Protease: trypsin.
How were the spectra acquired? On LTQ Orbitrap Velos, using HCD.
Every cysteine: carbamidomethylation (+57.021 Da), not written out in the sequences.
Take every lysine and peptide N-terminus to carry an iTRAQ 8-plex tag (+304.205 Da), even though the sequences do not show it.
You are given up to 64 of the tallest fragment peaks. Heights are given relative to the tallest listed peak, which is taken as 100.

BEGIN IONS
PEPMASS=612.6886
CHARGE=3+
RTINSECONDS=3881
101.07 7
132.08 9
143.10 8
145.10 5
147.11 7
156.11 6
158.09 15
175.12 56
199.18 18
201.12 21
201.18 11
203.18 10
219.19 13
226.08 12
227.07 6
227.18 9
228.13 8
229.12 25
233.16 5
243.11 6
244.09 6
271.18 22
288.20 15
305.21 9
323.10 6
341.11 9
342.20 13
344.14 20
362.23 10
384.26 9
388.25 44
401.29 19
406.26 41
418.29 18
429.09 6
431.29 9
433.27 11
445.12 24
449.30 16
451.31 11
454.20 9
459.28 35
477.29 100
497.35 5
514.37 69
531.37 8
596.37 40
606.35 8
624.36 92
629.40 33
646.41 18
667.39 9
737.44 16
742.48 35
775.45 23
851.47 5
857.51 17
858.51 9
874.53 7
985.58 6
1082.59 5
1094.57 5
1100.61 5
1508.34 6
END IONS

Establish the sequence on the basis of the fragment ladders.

The precursor has m/z 612.6886 and charge 3+, which gives a neutral mass of 1835.044 Da.

y series, C-terminal residue first, counted from water plus a proton (19.018):
y1 175.12: +156.10 = R
y2 288.20: +113.08 = L/I
y3 401.29: +113.09 = L/I
y4 514.37: +113.08 = L/I
y5 629.40: +115.03 = D
y6 742.48: +113.08 = L/I
y7 857.51: +115.03 = D
y8 985.58: +128.07 = Q
Remaining mass between the last y ion and MH+: 850.47 = a gap of unknown composition

b series, N-terminal residue first, counted from a proton (1.007):
b1 406.26: +405.25 = T with the terminal +304.21
b2 477.29: +71.03 = A
b3 624.36: +147.07 = F
b4 737.44: +113.08 = L/I
b5 851.47: +114.03 = N
b7 1094.57: +243.10 = a gap (could be D + Q, or E + N, or G + W, in either order)

Spectrum assigned to TAFLNQDLDLLLR (calc. 1835.046 Da). The masses do not tell L from I, so that choice is not read from the ladders.

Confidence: confident
Annotation:
mz,ion
175.12,y1
288.20,y2
401.29,y3
514.37,y4
629.40,y5
742.48,y6
857.51,y7
985.58,y8
406.26,b1
477.29,b2
624.36,b3
737.44,b4
851.47,b5
1094.57,b7
158.09,y1-17
271.18,y2-17
384.26,y3-17
497.35,y4-17
1082.59,y9-17
459.28,b2-18
606.35,b3-18
449.30,a2
596.37,a3
199.18,LL-28 internal
201.12,DL-28 internal
227.18,LL internal
228.13,LN internal
229.12,DL internal
243.11,NQ internal
244.09,QD internal
342.20,LDL internal
344.14,DLD internal
101.07,Imm-Q
858.51,y7 13C